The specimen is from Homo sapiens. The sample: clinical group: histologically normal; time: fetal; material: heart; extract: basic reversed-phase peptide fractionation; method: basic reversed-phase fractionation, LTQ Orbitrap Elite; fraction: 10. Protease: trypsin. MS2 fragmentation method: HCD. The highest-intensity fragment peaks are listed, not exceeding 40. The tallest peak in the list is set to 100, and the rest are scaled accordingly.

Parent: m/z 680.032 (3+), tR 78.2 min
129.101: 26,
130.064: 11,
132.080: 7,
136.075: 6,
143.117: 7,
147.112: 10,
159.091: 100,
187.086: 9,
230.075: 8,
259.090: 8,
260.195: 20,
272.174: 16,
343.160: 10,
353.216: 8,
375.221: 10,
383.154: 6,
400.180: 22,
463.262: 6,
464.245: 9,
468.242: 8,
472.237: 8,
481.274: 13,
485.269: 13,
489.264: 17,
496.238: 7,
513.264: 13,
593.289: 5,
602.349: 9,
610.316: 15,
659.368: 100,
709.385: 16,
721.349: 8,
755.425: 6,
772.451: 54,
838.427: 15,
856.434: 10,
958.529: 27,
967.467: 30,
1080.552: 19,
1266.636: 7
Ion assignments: 147.112 is y1, 260.195 is y2, 375.221 is y3, 489.264 is y4, 602.349 is y5, 659.368 is y6, 772.451 is y7, 958.529 is y8, 353.216 is b3, 481.274 is b4, 610.316 is b5, 709.385 is b6, 838.427 is b7, 967.467 is b8, 1080.552 is b9, 1266.636 is b10, 129.101 is y1-18, 472.237 is y4-17, 755.425 is y7-17, 463.262 is b4-18, 464.245 is b4-17, 593.289 is b5-17, 230.075 is int(ND), 259.090 is int(EE), 343.160 is int(LND), 400.180 is int(GLND), 485.269 is int(KQEV), 159.091 is Imm-W
Peptide call: (-17.03)-QIKQEVEELWIGLNDLK
Assignment confidence: 99%
Runners-up: n/a
Modified residues: cyclisation to pyroglutamate on the N-terminus
Share of listed intensity explained: 85%
Cleavages seen: 14 of 16
Source protein: C-type mannose receptor 2 (MRC2, Q9UBG0)
Protein's organism: Homo sapiens
Precursor neutral mass: 2037.074 Da
Order taken from the database: Q1-K3